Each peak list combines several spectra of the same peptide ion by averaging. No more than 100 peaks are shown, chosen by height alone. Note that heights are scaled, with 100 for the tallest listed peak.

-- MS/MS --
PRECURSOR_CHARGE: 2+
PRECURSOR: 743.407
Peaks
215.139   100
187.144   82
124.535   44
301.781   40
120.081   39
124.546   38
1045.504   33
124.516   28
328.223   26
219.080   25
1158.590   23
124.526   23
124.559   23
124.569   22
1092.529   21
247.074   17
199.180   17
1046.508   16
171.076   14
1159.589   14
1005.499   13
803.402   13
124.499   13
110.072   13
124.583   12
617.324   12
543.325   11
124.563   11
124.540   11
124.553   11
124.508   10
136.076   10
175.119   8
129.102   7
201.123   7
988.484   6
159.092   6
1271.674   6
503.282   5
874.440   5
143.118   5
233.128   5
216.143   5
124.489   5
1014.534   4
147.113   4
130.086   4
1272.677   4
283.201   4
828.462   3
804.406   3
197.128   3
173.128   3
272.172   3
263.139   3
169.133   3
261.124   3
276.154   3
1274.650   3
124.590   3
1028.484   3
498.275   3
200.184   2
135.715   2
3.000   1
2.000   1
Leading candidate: TLILGNAWNNLEK - very strong, 99%
PTMs: none | Formula: C67H108N18O20 | Theoretical neutral mass: 1484.7987 Da | Matched intensity: 42% | Bonds covered: 10 of 12 | Organism: Escherichia coli | Order taken from the database: T1-L2, N10-L11
Fragment matches:
215.139	b2
187.144	a2
1045.504	y9
328.223	b3
1158.590	y10
1046.508	y9 13C
1159.589	y10 13C
803.402	y6
617.324	y5
129.102	y1-H2O
988.484	y8
159.092	imm. W
1271.674	y11
503.282	y4
874.440	y7
216.143	b2 13C
147.113	y1
130.086	y1-NH3
1272.677	y11 13C
804.406	y6 13C
197.128	b2-H2O
276.154	y2
1028.484	y9-NH3

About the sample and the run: Origin (species): Escherichia coli. MS2 fragmentation method: HCD.